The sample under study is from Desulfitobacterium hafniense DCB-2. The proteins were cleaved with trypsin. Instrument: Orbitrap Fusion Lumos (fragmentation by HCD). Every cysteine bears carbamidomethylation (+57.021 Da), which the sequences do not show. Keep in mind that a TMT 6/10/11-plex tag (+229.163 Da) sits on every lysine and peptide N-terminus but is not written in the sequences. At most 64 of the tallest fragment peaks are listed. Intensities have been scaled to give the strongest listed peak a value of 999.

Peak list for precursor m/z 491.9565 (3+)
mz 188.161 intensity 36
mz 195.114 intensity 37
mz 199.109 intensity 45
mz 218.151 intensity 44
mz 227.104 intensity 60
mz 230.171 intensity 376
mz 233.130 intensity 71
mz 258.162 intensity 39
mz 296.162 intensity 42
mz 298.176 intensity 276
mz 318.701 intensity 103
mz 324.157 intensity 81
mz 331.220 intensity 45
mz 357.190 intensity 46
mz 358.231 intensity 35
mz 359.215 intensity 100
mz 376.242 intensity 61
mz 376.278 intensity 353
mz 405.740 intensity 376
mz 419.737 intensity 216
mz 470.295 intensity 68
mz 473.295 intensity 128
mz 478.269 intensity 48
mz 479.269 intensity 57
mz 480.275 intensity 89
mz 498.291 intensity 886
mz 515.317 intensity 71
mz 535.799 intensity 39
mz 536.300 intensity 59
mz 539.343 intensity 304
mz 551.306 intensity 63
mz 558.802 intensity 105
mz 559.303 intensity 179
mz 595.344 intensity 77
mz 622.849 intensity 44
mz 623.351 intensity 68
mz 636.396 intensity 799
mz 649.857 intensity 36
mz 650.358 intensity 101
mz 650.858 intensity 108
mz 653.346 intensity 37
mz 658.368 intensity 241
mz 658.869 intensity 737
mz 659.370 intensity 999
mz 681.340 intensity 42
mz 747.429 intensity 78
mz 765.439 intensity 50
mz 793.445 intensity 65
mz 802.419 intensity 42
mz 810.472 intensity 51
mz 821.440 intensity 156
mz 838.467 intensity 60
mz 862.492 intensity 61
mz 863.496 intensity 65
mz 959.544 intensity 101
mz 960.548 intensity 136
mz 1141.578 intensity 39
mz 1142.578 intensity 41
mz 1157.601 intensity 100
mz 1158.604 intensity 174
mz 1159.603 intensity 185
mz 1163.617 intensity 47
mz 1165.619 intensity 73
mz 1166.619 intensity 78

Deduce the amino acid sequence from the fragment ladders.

The neutral mass calculated from the precursor m/z 491.9565 and charge 3+ is 1472.848 Da.

y ions read from the C-terminal end; the starting point is water plus a proton (19.018):
y1 376.278: +357.260 = K(+229.16)
y2 539.343: +163.065 = Y
y3 636.396: +97.053 = P
y4 765.439: +129.043 = E
y5 862.492: +97.053 = P
y6 959.544: +97.052 = P
Beyond the last y ion, up to the whole peptide (MH+): 514.31 = a gap (could be E + R, or V + W, after taking off the terminal +229.16, in either order)

b ladder, starting at 1.007 for a proton, read from the N-terminus:
b1 359.215: +358.208 = E with the terminal +229.16
b2 515.317: +156.102 = R
b 838.467: +323.150 = a gap (could be H + W, in either order)
Remaining mass between the last b ion and MH+ - H2O: 617.38 = an unresolved gap

The peptide comes out as ERPPEPYK, calculated mass 1472.839 Da.

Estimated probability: 0.99
Explained peaks:
b2-17: 498.291
y3: 636.396
tag ion: 230.171
y1: 376.278
y2: 539.343
b3-17(2+): 298.176
b5(2+): 419.737
b5-17: 821.440
y3(2+): 318.701
y6: 959.544
b1: 359.215
y6(2+): 480.275
internal-PPE: 324.157
y4-18: 747.429
b3-17: 595.344
b2: 515.317
y5+i: 863.496
y5: 862.492
b5: 838.467
internal-PE: 227.104
a5: 810.472
y4: 765.439
internal-PE-28: 199.109
a1: 331.220
b2(2+): 258.162
internal-PP: 195.114